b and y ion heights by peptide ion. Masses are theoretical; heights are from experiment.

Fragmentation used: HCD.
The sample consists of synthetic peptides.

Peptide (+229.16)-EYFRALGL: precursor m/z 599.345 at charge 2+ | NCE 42
132.102, 2400 y1 | 189.123, 3701 y2 | 302.207, 500 y3 | 359.213, 5801 b1 | 413.226, 5498 b4^2 | 448.745, 900 b5^2
505.287, 300 b6^2 | 522.276, 10000 b2 | 529.346, 1000 y5 | 533.798, 700 b7^2 | 669.345, 4299 b3 | 676.414, 800 y6
825.446, 600 b4 | 839.477, 3501 y7

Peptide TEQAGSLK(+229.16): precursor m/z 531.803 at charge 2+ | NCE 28
231.098, 3201 b2 | 317.210, 100 y4^2 | 359.156, 3201 b3 | 376.276, 6602 y1 | 416.758, 1200 y6^2 | 430.193, 1400 b4
481.279, 200 y7^2 | 487.215, 100 b5 | 489.360, 4500 y2 | 576.392, 2900 y3 | 633.413, 10000 y4 | 704.450, 8501 y5
832.509, 1801 y6

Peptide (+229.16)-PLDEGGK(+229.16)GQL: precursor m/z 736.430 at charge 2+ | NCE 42
132.102, 300 y1 | 327.223, 500 b1 | 440.307, 2700 b2 | 555.334, 10000 b3 | 578.342, 800 b7^2 | 606.853, 700 b8^2
670.882, 1100 b9^2 | 674.440, 900 y4 | 684.377, 1899 b4 | 731.461, 1500 y5 | 741.398, 1000 b5 | 788.483, 2900 y6
798.419, 1000 b6 | 917.525, 3101 y7 | 1032.552, 1600 y8 | 1145.636, 500 y9